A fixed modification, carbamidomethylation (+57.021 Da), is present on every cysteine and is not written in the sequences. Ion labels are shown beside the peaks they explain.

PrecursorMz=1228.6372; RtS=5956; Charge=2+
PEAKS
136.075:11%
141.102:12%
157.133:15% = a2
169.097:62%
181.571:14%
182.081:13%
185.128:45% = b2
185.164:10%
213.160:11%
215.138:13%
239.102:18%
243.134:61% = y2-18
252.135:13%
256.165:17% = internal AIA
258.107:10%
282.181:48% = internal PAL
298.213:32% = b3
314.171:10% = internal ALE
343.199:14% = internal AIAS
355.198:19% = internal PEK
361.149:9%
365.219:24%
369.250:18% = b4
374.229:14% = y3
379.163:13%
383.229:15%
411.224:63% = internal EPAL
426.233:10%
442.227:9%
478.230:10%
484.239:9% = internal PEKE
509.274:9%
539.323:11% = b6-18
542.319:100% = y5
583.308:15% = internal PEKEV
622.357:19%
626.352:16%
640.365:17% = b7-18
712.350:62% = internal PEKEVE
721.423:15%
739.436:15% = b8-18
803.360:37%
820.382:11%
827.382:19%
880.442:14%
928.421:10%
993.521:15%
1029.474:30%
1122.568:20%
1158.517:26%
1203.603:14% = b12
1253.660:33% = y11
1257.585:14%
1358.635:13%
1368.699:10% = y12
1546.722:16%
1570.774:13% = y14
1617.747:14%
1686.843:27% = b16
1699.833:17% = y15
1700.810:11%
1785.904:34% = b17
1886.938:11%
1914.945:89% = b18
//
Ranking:
- IAIASTTVETTDPEKEVEPALEL	0.99
Mods: none
Mass error: +0.7 ppm
Matched intensity: 58%
Backbone bonds with an ion: 11 of 22
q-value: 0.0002
Source protein: Rab GDP dissociation inhibitor alpha (GDI1, P31150)
Position in protein: 350-372
Species: Homo sapiens
Precursor neutral mass: 2455.260 Da
Order taken from the database: I1-A2, S5-V8, P13-E16, P19-A20, L21-L23

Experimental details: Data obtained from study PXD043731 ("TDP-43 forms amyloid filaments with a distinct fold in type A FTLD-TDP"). The sample was obtained from Homo sapiens. The proteins had been digested by chymotrypsin. For these measurements the instrument was Orbitrap Eclipse and fragmentation was done by HCD.